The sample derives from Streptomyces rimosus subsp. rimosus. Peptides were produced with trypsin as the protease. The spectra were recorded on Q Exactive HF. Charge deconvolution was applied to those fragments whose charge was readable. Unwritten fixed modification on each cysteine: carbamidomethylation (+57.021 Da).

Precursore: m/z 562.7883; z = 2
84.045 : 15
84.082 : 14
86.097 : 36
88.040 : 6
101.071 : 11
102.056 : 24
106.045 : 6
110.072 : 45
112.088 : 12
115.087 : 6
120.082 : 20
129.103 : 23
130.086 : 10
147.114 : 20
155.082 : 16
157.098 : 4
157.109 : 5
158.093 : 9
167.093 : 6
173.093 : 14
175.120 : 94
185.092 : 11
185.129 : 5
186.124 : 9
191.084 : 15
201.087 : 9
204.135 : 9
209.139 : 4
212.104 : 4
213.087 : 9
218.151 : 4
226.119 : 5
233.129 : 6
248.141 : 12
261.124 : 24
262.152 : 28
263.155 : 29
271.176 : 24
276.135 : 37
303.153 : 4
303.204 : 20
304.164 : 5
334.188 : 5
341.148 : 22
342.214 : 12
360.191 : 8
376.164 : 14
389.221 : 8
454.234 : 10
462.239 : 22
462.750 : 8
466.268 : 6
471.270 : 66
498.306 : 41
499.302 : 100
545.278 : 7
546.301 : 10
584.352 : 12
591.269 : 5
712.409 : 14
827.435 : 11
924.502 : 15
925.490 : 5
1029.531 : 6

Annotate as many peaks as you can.
175.120 y1
471.270 y5
584.352 y6
712.409 y7
827.435 y8
924.502 y9
462.750 y9++
201.087 b2
157.109 y1-H2O
158.093 y1-NH3
173.093 a2
226.119 int PAG
341.148 int PDQ
454.234 int PDQL
84.045 E-H2O immonium
86.097 L/I immonium
88.040 D immonium
101.071 Q immonium
102.056 E immonium
112.088 R-NH3 immonium

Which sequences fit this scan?
AEPDQLPAGAR (0.99)

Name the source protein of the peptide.
Exodeoxyribonuclease (exoA, A0ABY3Z4Q2), residues 39 to 49.

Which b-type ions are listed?
b2.

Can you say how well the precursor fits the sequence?
That is an error of -0.1 ppm, since the calculated m/z is 562.7884.